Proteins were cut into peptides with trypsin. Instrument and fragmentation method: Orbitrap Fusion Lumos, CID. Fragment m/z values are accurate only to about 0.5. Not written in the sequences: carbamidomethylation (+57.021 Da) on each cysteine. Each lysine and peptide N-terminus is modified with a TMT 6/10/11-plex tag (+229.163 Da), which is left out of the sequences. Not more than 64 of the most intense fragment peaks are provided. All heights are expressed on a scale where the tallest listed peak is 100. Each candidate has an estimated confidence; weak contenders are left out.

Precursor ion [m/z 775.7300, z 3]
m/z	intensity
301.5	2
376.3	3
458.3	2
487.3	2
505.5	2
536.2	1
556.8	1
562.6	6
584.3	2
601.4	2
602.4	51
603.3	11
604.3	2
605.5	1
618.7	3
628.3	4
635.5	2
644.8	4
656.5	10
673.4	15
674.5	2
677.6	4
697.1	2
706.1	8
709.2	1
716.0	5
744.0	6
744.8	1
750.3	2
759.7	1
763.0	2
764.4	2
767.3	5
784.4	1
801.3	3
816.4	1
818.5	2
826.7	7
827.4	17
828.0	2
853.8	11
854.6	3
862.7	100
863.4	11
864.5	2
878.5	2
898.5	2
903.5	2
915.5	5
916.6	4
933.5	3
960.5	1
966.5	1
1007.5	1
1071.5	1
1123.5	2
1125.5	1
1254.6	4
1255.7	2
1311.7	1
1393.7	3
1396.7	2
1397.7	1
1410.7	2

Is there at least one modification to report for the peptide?
Modifications to report: none.

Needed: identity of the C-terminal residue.
Residue: lysine (K).

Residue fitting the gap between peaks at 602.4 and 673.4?
Between the peaks lies a gap of 71.0, matching alanine (A), for which the residue mass is 71.0.

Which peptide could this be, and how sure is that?
GALDTTDGYMGVNQAPEK
Match confidence: confident
Other possibilities: -

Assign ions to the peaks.
376.3 (y1), 458.3 (y6++), 602.4 (y3), 603.3 (y3 M+1), 656.5 (b11++), 673.4 (y4), 706.1 (b12++), 827.4 (b14++), 853.8 (b15-H2O++ or b15-NH3++), 862.7 (b15++), 898.5 (y6-NH3), 903.5 (b7), 915.5 (y6), 916.6 (y6 M+1), 960.5 (b8), 1123.5 (b9), 1254.6 (b10), 1255.7 (b10 M+1), 1311.7 (b11), 1410.7 (b12)